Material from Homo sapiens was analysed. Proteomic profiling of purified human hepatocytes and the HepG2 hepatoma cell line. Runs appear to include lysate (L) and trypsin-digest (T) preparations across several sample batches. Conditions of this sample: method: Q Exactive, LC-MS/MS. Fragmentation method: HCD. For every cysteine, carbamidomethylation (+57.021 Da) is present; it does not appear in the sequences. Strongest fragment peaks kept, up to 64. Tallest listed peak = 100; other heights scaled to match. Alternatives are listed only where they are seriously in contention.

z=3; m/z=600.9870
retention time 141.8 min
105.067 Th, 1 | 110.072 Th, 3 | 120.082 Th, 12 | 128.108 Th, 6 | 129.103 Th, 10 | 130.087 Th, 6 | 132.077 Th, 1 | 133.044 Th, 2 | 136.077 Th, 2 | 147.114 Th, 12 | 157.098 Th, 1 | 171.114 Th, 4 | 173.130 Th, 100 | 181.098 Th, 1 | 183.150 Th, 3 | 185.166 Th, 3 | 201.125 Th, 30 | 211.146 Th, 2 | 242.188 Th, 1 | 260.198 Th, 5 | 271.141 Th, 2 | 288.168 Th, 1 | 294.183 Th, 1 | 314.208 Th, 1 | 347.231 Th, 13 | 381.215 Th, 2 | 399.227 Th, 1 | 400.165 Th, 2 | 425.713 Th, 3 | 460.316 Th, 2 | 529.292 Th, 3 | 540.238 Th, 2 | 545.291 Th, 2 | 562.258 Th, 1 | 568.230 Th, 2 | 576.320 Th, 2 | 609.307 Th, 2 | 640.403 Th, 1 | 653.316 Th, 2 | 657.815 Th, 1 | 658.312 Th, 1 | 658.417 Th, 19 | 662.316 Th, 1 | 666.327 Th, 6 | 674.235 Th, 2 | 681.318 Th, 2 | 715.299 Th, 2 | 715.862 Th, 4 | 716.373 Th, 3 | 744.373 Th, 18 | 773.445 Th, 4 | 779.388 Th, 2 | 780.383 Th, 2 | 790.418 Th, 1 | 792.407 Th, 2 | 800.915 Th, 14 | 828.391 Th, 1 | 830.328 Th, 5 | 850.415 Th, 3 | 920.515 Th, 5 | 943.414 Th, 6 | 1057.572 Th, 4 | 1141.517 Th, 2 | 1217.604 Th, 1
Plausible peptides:
#1 SIIGVNCHFDPTISLK [99%]
PTMs: only the fixed ones | Elemental formula: C80H129N21O24S | Precursor mass error: +8.4 ppm | Explained intensity: 82% | Cleavages seen: 13 of 15 | Neutral mass: 1799.939 Da
Fragment matches: 110.072 imm H, 120.082 imm F, 129.103 y1-18, 130.087 y1-17, 133.044 imm C(cam), 147.114 y1, 157.098 internal GV, 171.114 internal IG, 173.130 a2, 201.125 b2, 242.188 y2-18, 260.198 y2, 271.141 internal GVN, 314.208 b3, 347.231 y3, 399.227 internal PTIS, 400.165 internal HFD, 460.316 y4, 529.292 y9^2, 609.307 y10^2, 640.403 y6-18, 657.815 y11-17^2, 658.312 y11-17^2 iso1, 658.417 y6, 662.316 b12-18^2, 666.327 y11^2, 715.862 y12^2, 744.373 b7, 773.445 y7, 792.407 y14-17^2, 800.915 y14^2, 920.515 y8, 1057.572 y9, 1217.604 y10